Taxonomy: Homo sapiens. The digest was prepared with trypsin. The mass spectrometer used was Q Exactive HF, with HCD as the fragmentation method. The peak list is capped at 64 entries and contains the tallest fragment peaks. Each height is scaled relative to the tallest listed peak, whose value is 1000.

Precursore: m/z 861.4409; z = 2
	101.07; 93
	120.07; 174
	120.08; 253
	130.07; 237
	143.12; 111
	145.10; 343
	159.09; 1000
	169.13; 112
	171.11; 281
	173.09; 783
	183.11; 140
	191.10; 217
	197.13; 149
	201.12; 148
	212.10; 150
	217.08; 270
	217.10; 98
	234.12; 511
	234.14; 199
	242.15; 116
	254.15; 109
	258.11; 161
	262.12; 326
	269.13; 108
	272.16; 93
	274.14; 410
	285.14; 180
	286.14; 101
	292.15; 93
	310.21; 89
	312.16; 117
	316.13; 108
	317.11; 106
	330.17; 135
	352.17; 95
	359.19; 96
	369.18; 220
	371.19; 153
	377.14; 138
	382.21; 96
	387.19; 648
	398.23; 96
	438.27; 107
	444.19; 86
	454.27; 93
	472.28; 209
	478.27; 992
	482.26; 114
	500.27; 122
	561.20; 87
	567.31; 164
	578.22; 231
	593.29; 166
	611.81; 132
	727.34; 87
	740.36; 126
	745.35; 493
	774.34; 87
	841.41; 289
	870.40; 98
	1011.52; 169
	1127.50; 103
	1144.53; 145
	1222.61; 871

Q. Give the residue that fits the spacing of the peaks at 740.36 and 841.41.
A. Gap 101.05: threonine (T), residue mass 101.05.

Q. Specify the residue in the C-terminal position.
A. Lysine (K)

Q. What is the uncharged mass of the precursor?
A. The m/z less the proton mass (1.00728), all multiplied by 2, is 1720.867 Da.

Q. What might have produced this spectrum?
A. TDIGLPNGLTFDPFSK
Chance of being right: 99%
Other contenders: none

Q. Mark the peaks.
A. 478.27 (y4) | 1222.61 (y11) | 387.19 (b4) | 841.41 (y7) | 217.08 (b2) | 120.08 (immonium F) | 369.18 (b4-H2O) | 472.28 (a5) | 234.14 (y2) | 1011.52 (y9) | 593.29 (y5) | 330.17 (b3) | 611.81 (y11²⁺) | 740.36 (y6) | 500.27 (b5) | 312.16 (b3-H2O) | 482.26 (b5-H2O) | 254.15 (int GLT-H2O) | 269.13 (int PNG) | 286.14 (int DIG) | 359.19 (a4) | 382.21 (int GLPN) | 272.16 (int GLT)

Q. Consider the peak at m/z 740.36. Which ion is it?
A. m/z 740.36, ion y6, the last 6 residues (FDPFSK), charge 1+.

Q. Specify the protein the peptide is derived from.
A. Nidogen-2 (NID2, Q14112), residues 1271 to 1286.